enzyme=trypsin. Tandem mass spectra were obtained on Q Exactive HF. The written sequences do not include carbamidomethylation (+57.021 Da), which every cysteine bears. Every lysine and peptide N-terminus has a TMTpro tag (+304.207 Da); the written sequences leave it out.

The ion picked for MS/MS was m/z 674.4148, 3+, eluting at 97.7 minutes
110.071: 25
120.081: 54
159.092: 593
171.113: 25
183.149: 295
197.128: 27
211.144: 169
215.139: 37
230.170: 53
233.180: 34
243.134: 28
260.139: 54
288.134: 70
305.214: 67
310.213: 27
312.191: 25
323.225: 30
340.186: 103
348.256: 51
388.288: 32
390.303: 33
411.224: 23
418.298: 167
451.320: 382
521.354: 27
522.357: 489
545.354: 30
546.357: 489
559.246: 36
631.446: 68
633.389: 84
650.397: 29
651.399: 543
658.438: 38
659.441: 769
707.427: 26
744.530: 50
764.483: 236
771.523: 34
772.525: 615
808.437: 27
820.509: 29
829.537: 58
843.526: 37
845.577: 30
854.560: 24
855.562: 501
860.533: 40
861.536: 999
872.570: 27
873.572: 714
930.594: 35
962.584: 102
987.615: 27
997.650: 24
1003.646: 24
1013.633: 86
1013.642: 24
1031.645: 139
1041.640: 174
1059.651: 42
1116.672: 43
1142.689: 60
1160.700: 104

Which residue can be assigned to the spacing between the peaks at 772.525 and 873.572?
Taking the difference yields 101.047, in agreement with threonine (T), residue mass 101.048.

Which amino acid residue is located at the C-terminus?
K, lysine.

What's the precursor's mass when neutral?
(m/z − 1.00728) × 3 = 2020.223 Da.

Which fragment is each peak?
- y1, 451.320
- y2, 522.357
- y3, 651.399
- y4, 764.483
- y5, 861.536
- y6, 962.584
- b1, 418.298
- b2, 546.357
- b3, 659.441
- b4, 772.525
- b5, 873.572
- b6, 1059.651
- b7, 1160.700
- y3-18, 633.389
- y5-18, 843.526
- b5-18, 855.562
- b6-18, 1041.640
- b7-18, 1142.689
- a1, 390.303
- a3, 631.446
- a4, 744.530
- a5, 845.577
- int(PL-28), 183.149
- int(LT-18), 197.128
- int(PL), 211.144
- int(LT), 215.139
- int(LE), 243.134
- int(TW-28), 260.139
- int(TW), 288.134
- int(TPL), 312.191
- int(PLE), 340.186
- int(PLEA), 411.224
- imm W, 159.092
- intact tag, 305.214

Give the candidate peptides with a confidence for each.
1) LQLLTWTPLEAK	99%

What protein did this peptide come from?
PAX3 and PAX7 binding protein 1 (Paxbp1, D4A8C8), residues 644 to 655.

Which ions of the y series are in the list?
y1, y2, y3, y4, y5 and y6.

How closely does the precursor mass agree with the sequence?
Referenced to the computed m/z of 674.4145, the error is +0.4 ppm.